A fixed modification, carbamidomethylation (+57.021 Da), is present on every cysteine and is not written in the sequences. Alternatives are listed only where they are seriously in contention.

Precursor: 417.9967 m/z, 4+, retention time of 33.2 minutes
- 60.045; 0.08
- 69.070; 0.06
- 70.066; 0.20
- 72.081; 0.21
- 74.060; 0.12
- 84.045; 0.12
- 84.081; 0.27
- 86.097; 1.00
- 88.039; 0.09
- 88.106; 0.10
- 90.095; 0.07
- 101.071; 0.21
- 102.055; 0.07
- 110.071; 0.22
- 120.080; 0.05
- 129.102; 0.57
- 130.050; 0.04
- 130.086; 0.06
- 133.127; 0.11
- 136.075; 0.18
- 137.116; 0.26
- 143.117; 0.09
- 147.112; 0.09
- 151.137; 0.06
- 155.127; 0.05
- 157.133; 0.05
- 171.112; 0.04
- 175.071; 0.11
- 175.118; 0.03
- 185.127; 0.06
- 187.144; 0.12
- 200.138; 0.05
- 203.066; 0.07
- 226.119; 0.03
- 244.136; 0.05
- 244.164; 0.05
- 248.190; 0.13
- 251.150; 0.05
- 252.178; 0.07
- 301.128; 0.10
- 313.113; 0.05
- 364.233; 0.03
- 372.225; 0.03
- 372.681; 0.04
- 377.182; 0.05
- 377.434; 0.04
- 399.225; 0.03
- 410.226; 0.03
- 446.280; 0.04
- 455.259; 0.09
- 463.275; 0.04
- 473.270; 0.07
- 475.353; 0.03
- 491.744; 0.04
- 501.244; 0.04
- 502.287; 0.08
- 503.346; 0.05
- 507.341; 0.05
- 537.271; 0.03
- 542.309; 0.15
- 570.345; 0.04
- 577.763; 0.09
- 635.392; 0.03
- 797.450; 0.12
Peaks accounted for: y1 at 147.112 | y1^2+ at 74.060 | y2 at 244.164 | y7 at 797.450 | y7^2+ at 399.225 | y8^2+ at 463.275 | y10^2+ at 542.309 | b2 at 200.138 | b4 at 372.225 | b5 at 473.270 | y1-H2O at 129.102 | y1-NH3 at 130.086 | b5-H2O at 455.259 | imm S at 60.045 | imm P at 70.066 | imm Q-NH3 at 84.045 | imm K-NH3 at 84.081 | imm L/I at 86.097 | imm Q at 101.071
Match: KATATISAKPQITNPK (very strong)
Intensity explained: 50%; Protein's organism: Homo sapiens; Residues whose order the peaks leave open: K1-A2, T3-A4, S7-A8, P10-N14

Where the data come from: The biological source of the sample is Homo sapiens. The enzyme used for digestion was trypsin. MS2 fragmentation method: HCD.